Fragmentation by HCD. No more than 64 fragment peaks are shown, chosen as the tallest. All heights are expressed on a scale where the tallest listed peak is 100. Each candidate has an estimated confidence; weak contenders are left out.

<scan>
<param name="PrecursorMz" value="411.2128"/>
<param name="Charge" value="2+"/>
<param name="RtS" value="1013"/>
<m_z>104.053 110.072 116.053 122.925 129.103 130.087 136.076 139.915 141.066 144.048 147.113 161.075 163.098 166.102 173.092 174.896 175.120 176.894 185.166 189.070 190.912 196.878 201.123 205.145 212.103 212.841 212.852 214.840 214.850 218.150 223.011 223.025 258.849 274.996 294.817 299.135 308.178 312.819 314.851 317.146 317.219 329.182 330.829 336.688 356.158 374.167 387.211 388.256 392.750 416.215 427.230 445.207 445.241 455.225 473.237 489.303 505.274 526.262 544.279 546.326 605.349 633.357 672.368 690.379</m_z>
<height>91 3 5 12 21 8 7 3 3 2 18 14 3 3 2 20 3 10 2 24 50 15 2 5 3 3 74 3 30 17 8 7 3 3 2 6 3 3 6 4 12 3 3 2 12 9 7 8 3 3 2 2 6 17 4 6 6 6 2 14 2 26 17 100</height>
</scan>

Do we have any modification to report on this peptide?
None.

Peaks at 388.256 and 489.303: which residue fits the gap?
That is a gap of 101.047, so it matches threonine (T) (residue mass 101.048).

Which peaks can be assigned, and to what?
147.113 [y1], 218.150 [y2], 317.219 [y3], 388.256 [y4], 489.303 [y5], 546.326 [y6], 633.357 [y7], 690.379 [y8], 189.070 [b2], 129.103 [y1-H2O], 130.087 [y1-NH3], 201.123 [y2-NH3], 308.178 [y7-H2O²⁺], 672.368 [y8-H2O], 336.688 [y8-H2O²⁺], 161.075 [a2], 173.092 [internal TA], 317.146 [internal SGTA], 329.182 [internal GTAV], 104.053 [immonium M]

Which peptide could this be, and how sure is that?
MGSGTAVAK - 99%

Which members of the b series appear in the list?
b2.

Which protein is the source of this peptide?
Sarcoplasmic/endoplasmic reticulum calcium ATPase 1 (ATP2A1, O14983), residues 720 to 728; it is shared, with other genes numbering 2.

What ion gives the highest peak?
m/z 690.379, ion y8, the last 8 residues (GSGTAVAK), charge 1+.

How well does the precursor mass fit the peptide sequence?
m/z (calc) = 411.2129; error = -0.3 ppm.